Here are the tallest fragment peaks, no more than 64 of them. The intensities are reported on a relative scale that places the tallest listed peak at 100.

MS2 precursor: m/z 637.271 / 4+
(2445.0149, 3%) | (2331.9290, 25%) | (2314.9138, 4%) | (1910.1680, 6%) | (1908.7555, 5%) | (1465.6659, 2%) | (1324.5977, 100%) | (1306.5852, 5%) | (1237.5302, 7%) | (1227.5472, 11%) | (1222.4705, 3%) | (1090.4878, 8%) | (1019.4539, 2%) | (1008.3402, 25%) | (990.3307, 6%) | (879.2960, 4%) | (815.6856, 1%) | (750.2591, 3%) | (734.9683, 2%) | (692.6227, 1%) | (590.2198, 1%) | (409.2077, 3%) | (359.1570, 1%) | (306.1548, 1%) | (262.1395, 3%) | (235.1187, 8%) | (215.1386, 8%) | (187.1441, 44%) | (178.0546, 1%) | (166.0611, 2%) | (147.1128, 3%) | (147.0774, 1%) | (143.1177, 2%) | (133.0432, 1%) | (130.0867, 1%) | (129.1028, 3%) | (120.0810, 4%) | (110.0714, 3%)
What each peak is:
y1 +K: 147.1128
y2 +D: 262.1395
y3 +F: 409.2077
y8: 1019.4539
y9 +A: 1090.4878
y10 +H: 1227.5472
y11 +P: 1324.5977
y18^3: 734.9683
y19 +E: 2331.9290
y20 +L: 2445.0149
b2 +TL: 215.1386
b10: 1222.4705
y1-18: 129.1028
y1-17: 130.0867
y11-18: 1306.5852
y19-17: 2314.9138
a2: 187.1441
PH internal: 235.1187
PHA internal: 306.1548
KDD internal: 359.1570
immonium H: 110.0714
immonium F: 120.0810
immonium C(cam): 133.0432
Match: TLEEC(cam)C(cam)AKDDPHAC(cam)YSTVFDK
Est. probability: 0.99
Bond coverage: 10 of 20; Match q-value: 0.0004; Protein's organism: Bos taurus; Precursor neutral mass: 2545.055 Da; Order not shown by the fragments: E4-D10, C14-V18

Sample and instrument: Species of origin: Homo sapiens. The sample: strain: HEK293T; material: cell lysate immunoprecipitate; genotype: overexpression of tagged ZMYND8, ubiquitin and SPOP. Protease for the digest: trypsin. The data come from LTQ Orbitrap Elite. The peak lists were processed by MaxQuant, which moves fragments of known charge to their 1+ m/z.